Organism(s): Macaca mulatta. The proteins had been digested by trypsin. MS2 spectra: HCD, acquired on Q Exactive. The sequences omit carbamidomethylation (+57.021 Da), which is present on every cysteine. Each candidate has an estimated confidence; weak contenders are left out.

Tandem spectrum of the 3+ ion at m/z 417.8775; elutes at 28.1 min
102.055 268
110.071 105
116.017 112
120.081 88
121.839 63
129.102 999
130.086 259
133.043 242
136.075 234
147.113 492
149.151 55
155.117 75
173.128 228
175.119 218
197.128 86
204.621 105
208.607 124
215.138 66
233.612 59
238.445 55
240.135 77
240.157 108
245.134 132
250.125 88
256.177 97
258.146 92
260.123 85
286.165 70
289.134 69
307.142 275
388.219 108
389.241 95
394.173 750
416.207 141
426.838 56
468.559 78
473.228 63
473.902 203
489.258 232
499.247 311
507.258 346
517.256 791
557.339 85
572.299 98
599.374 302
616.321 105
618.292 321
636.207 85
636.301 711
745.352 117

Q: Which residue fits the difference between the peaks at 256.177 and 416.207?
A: The observed gap, 160.030, agrees with the residue mass of cysteine (C) with carbamidomethylation, 160.031.

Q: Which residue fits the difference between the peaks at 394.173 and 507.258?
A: With a residue mass of 113.084, leucine or isoleucine (L/I) matches the gap of 113.085.

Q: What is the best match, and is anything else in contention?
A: RVCTVELSCK
Match probability: 0.99

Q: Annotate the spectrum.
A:
Imm-E 102.055
b2-NH3++ 120.081
y1-H2O 129.102
y1-NH3 130.086
Imm-C(cam) 133.043
y1 147.113
b3++ 208.607
b4-H2O++ 250.125
b2 256.177
y2-H2O 289.134
y2 307.142
y3 394.173
b3 416.207
a4 489.258
b4-H2O 499.247
y4 507.258
b4 517.256
b5 616.321
y5-H2O 618.292
y5 636.301

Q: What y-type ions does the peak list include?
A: y1, y2, y3, y4 and y5.

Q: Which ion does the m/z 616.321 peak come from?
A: The signal at m/z 616.321 corresponds to b5, namely the first 5 residues (RVCTV), charge 1+.

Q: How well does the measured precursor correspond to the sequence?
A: Error in ppm: -0.4 (calculated m/z 417.8777).

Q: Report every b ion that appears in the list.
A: b2, b3, b4 and b5.